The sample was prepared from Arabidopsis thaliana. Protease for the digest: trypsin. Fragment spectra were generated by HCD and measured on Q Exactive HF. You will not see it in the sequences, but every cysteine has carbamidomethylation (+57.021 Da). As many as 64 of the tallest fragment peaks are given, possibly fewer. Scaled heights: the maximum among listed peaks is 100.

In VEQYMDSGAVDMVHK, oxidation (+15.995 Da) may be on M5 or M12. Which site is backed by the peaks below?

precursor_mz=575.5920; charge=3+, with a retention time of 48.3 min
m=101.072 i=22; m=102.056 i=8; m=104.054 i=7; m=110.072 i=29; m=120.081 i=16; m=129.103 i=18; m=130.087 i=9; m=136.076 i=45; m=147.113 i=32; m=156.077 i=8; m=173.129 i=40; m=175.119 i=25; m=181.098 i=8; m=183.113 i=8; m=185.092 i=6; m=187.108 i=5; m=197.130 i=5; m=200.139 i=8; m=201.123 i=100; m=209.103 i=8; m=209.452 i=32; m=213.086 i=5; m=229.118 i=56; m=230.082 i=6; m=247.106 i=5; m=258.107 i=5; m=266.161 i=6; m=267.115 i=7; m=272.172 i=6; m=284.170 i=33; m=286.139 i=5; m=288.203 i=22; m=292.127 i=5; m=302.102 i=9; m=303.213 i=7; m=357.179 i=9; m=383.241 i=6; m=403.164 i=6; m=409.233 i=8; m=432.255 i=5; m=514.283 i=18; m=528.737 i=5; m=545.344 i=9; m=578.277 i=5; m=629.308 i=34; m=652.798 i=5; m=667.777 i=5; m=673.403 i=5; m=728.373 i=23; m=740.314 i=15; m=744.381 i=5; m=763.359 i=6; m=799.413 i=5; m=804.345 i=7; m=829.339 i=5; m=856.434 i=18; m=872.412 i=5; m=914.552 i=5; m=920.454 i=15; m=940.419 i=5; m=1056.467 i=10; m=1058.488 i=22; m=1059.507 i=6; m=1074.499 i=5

The modification is on M5: VEQYM(+15.99)DSGAVDMVHK. Evidence: y_5 at 629.308, y_6 at 728.373 and y_10 at 1058.488. Fits M5. Does not fit M12.

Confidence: 0.99
Matched peaks: 101.072 Imm-Q | 102.056 Imm-E | 104.054 Imm-M | 110.072 Imm-H | 129.103 y_1-H2O | 130.087 y_1-NH3 | 136.076 Imm-Y | 147.113 y_1 | 201.123 a_2 | 229.118 b_2 | 258.107 int. EQ | 266.161 y_2-H2O | 284.170 y_2 | 286.139 int. AVD | 292.127 int. QY | 357.179 b_3 | 383.241 y_3 | 514.283 y_4 | 629.308 y_5 | 728.373 y_6 | 740.314 y_13-NH3++ | 799.413 y_7 | 804.345 y_14-H2O++ | 856.434 y_8 | 1058.488 y_10